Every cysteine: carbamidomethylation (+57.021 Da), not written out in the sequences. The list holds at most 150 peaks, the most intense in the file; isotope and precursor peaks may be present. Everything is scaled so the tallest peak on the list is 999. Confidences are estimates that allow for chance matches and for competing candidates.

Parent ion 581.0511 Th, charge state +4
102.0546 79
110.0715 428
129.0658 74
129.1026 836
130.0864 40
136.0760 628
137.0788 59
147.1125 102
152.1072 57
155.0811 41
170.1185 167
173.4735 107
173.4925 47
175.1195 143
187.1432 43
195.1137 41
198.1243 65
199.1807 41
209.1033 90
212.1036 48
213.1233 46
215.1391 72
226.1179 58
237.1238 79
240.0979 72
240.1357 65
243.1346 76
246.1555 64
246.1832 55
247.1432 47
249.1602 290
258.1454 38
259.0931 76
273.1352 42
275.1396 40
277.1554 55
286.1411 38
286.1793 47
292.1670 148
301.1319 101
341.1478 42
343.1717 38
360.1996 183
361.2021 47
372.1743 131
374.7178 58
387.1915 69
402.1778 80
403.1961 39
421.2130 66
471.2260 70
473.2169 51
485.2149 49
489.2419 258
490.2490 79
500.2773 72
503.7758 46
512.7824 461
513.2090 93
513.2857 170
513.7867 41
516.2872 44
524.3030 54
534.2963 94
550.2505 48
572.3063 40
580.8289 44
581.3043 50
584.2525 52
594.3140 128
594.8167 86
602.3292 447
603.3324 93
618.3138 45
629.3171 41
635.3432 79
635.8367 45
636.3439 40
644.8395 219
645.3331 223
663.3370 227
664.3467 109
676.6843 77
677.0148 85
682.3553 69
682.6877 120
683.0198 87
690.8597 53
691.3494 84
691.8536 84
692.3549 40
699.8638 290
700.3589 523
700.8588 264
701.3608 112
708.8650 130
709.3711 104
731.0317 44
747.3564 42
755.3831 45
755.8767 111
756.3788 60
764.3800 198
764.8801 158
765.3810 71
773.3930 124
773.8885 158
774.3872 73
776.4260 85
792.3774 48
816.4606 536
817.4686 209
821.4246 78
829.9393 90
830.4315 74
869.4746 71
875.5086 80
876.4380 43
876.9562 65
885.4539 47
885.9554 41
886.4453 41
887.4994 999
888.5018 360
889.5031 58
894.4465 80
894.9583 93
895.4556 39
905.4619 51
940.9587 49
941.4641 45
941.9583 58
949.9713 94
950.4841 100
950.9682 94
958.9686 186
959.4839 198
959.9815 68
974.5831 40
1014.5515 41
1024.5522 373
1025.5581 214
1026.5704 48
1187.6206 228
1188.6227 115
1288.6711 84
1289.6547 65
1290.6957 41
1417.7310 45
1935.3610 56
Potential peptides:
1. LYKEELEQTYHAK(hib)LENAR | 0.90
Molecular formula: C103H161N27O34
Calculated monoisotopic mass: 2320.1699 Da
Precursor error: +2.3 ppm
Matched intensity: 71%
Bonds covered: 16 of 17
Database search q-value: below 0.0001
Protein: Lamin-B1 (Lmnb1, P14733)
Location: 260-277
Species: Mus musculus
Residues whose order the peaks leave open: L1-Y2
Ion assignments: 175.1195 y1, 246.1555 y2, 360.1996 y3, 489.2419 y4, 602.3292 y5, 816.4606 y6, 887.4994 y7, 1024.5522 y8, 512.7824 y8^2, 1187.6206 y9, 594.3140 y9^2, 1288.6711 y10, 644.8395 y10^2, 708.8650 y11^2, 773.3930 y12^2, 829.9393 y13^2, 894.4465 y14^2, 958.9686 y15^2, 682.3553 y16^3, 277.1554 b2, 534.2963 b4, 663.3370 b5, 776.4260 b6, 905.4619 b7, 343.1717 y3-NH3, 471.2260 y4-H2O, 869.4746 y7-H2O, 503.7758 y8-H2O^2, 635.8367 y10-H2O^2, 699.8638 y11-H2O^2, 700.3589 y11-NH3^2, 764.3800 y12-H2O^2, 821.4246 y13-NH3^2, 885.4539 y14-H2O^2, 949.9713 y15-H2O^2, 516.2872 b4-H2O, 645.3331 b5-H2O, 249.1602 a2, 635.3432 a5, 209.1033 int. HA, 215.1391 int. EL-CO, 240.1357 int. KE-H2O, 243.1346 int. EL, 258.1454 int. KE, 259.0931 int. EE, 273.1352 int. YH-CO, 286.1793 int. AK(hib), 292.1670 int. YK, 301.1319 int. YH, 387.1915 int. KEE, 402.1778 int. TYH, 403.1961 int. YKE-H2O, 421.2130 int. YKE, 473.2169 int. TYHA, 550.2505 int. YKEE, 102.0546 immonium E, 110.0715 immonium H, 136.0760 immonium Y, 137.0788 immonium Y M+1, 361.2021 y3 M+1, 490.2490 y4 M+1, 513.2857 y8^2 M+1, 513.7867 y8^2 M+2, 594.8167 y9^2 M+1, 603.3324 y5 M+1, 636.3439 y10-H2O^2 M+1, 682.6877 y16^3 M+1, 683.0198 y16^3 M+2, 700.8588 y11-NH3^2 M+1, 701.3608 y11-NH3^2 M+2, 709.3711 y11^2 M+1, 764.8801 y12-H2O^2 M+1, 765.3810 y12-H2O^2 M+2, 773.8885 y12^2 M+1, 774.3872 y12^2 M+2, 817.4686 y6 M+1, 885.9554 y14-H2O^2 M+1, 888.5018 y7 M+1, 889.5031 y7 M+2, 1025.5581 y8 M+1, 1026.5704 y8 M+2, 1188.6227 y9 M+1

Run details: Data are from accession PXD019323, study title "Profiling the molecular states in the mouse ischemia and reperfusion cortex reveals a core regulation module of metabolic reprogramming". The biological material was derived from Mus musculus. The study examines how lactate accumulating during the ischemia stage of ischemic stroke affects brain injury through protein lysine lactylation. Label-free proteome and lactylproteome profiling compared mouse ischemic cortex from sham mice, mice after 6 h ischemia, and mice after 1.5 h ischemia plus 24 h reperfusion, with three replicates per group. Cleaved with trypsin. Peptides were fragmented with HCD and the spectra were recorded on Q Exactive Plus.